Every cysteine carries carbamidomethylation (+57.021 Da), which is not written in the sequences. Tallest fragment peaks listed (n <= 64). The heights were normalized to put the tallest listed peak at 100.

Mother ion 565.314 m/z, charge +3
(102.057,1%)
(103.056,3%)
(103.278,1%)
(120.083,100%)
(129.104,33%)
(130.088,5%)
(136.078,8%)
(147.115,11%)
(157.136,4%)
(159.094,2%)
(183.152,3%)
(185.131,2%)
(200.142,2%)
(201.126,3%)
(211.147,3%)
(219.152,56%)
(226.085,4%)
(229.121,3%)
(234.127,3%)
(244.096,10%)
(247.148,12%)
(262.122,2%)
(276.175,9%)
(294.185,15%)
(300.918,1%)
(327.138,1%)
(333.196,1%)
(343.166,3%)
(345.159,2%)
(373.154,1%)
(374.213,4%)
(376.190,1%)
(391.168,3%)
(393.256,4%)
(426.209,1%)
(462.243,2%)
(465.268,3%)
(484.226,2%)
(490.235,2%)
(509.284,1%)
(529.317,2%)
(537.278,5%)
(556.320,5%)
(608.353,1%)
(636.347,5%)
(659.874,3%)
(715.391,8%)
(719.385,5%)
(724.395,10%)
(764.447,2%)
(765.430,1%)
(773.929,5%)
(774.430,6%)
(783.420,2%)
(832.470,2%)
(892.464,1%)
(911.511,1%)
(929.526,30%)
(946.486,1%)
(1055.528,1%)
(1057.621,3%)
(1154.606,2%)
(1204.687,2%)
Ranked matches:
- FVENFKPLYYVFK - secure
Modified residues: none
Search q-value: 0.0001
From protein: DUF2977 domain-containing protein (CNY62_01445, A0A1D2KT38)
Position in protein: 35-47
Protein's organism: Brochothrix thermosphacta
Annotated peaks: 120.083 imm(F), 219.152 a(2), 129.104 y(1)-H2O, 929.526 y(7), 294.185 y(2), 247.148 b(2), 147.115 y(1), 724.395 y(11)^2, 244.096 internal-EN, 276.175 y(2)-H2O, 715.391 y(11)-H2O^2, 136.078 imm(Y), 774.430 y(12)^2 13C, 636.347 internal-PLYYV, 537.278 internal-PLYY, 773.929 y(12)^2, 719.385 y(5), 556.320 y(4), 130.088 y(1)-NH3, 393.256 y(3), 226.085 internal-EN-H2O, 374.213 internal-PLY, 343.166 internal-VEN, 234.127 internal-NF-CO, 1057.621 y(8), 229.121 internal-VE, 659.874 y(10)^2, 183.152 internal-PL-CO, 391.168 internal-ENF, 465.268 y(7)^2, 211.147 internal-PL, 201.126 internal-VE-CO, 490.235 b(4), 783.420 internal-PLYYVF, 262.122 internal-NF, 832.470 y(6), 529.317 y(8)^2, 1204.687 y(9), 462.243 a(4), 376.190 b(3), 327.138 internal-YY, 373.154 internal-ENF-H2O, 426.209 internal-YYV, 102.057 imm(E)

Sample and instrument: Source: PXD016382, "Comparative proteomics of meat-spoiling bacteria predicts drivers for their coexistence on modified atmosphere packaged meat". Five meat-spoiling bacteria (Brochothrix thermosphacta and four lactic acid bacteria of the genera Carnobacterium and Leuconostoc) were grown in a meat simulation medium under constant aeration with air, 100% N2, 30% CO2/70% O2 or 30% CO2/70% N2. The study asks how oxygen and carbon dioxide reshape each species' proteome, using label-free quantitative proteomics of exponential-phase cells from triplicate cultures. Conditions of this sample: material: bacterial cells; medium: meat simulation medium; time: exponential growth phase. Proteolytic enzyme: trypsin. The spectra come from Q Exactive HF-X, and fragmentation was by HCD.